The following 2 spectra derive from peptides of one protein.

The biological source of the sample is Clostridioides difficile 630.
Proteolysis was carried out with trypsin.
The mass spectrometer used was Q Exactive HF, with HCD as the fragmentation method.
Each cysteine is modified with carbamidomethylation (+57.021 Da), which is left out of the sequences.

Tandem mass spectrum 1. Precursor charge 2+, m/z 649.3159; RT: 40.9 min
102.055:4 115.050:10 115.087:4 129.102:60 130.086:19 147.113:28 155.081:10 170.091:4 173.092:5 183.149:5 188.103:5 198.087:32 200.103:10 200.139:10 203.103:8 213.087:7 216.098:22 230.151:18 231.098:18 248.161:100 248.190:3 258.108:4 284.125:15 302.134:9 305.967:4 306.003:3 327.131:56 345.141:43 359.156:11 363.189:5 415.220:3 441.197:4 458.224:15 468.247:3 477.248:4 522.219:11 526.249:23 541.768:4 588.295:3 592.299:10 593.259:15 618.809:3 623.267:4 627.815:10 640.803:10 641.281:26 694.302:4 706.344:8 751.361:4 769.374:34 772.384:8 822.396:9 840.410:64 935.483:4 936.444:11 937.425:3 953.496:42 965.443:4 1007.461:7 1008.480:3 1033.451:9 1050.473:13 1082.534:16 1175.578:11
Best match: (carb)-ATEIAKDYDTK
Posterior probability: 0.90
Annotation:
102.055 4 immonium E
115.050 10 b1
115.087 4 ?
129.102 60 y1-H2O
130.086 19 y1-NH3
147.113 28 y1
155.081 10 ?
170.091 4 ?
173.092 5 ?
183.149 5 ?
188.103 5 a2
198.087 32 b2-H2O
200.103 10 ?
200.139 10 int. AK
203.103 8 int. TE-CO
213.087 7 int. TE-H2O
216.098 22 b2
230.151 18 y2-H2O
231.098 18 int. TE
248.161 100 y2
248.190 3 ?
258.108 4 ?
284.125 15 ?
302.134 9 ?
305.967 4 ?
306.003 3 ?
327.131 56 b3-H2O
345.141 43 b3
359.156 11 ?
363.189 5 y3
415.220 3 int. TEIA
441.197 4 ?
458.224 15 b4
468.247 3 y8-H2O^2+
477.248 4 y8^2+
522.219 11 int. KDYD
526.249 23 y4
541.768 4 y9^2+
588.295 3 ?
592.299 10 y10^2+
593.259 15 ?
618.809 3 ?
623.267 4 y5-H2O
627.815 10 ?
640.803 10 precursor-NH3^2+
641.281 26 y5
694.302 4 ?
706.344 8 ?
751.361 4 y6-H2O
769.374 34 y6
772.384 8 b7
822.396 9 y7-H2O
840.410 64 y7
935.483 4 y8-H2O
936.444 11 ?
937.425 3 ?
953.496 42 y8
965.443 4 ?
1007.461 7 ?
1008.480 3 ?
1033.451 9 b9-NH3
1050.473 13 b9
1082.534 16 y9
1175.578 11 ?

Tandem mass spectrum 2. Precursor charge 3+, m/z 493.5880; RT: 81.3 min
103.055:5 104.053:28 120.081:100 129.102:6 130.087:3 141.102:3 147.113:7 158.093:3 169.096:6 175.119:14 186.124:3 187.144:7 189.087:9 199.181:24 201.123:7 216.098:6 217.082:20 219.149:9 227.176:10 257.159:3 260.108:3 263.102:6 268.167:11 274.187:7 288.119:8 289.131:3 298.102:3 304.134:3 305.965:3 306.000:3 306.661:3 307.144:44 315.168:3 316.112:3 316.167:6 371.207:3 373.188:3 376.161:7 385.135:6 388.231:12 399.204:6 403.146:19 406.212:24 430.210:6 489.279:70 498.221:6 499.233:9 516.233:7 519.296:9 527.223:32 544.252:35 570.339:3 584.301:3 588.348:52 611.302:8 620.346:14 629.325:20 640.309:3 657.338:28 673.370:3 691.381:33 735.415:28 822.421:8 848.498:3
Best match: PAFGGNIMATIVCK
Posterior probability: 0.99
Annotation:
103.055 5 ?
104.053 28 immonium M
120.081 100 immonium F
129.102 6 y1-H2O
130.087 3 y1-NH3
141.102 3 a2
147.113 7 y1
158.093 3 ?
169.096 6 b2
175.119 14 ?
186.124 3 ?
187.144 7 ?
189.087 9 ?
199.181 24 ?
201.123 7 ?
216.098 6 ?
217.082 20 ?
219.149 9 ?
227.176 10 ?
257.159 3 ?
260.108 3 int. VC
263.102 6 ?
268.167 11 ?
274.187 7 ?
288.119 8 ?
289.131 3 y2-H2O
298.102 3 ?
304.134 3 int. MAT
305.965 3 ?
306.000 3 ?
306.661 3 ?
307.144 44 y2
315.168 3 ?
316.112 3 ?
316.167 6 b3
371.207 3 ?
373.188 3 b4
376.161 7 int. FGGN
385.135 6 ?
388.231 12 ?
399.204 6 ?
403.146 19 ?
406.212 24 y3
430.210 6 b5
489.279 70 ?
498.221 6 ?
499.233 9 ?
516.233 7 ?
519.296 9 y4
527.223 32 b6-NH3
544.252 35 b6
570.339 3 ?
584.301 3 ?
588.348 52 ?
611.302 8 ?
620.346 14 y5
629.325 20 ?
640.309 3 b7-NH3
657.338 28 b7
673.370 3 y6-H2O
691.381 33 y6
735.415 28 ?
822.421 8 y7
848.498 3 ?

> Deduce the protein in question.
Electron transfer flavoprotein subunit alpha (etfA3, Q18AQ5).

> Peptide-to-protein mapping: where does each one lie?
ATEIAKDYDTK (26-36), PAFGGNIMATIVCK (137-150).

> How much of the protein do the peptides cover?
25/336 residues (7%).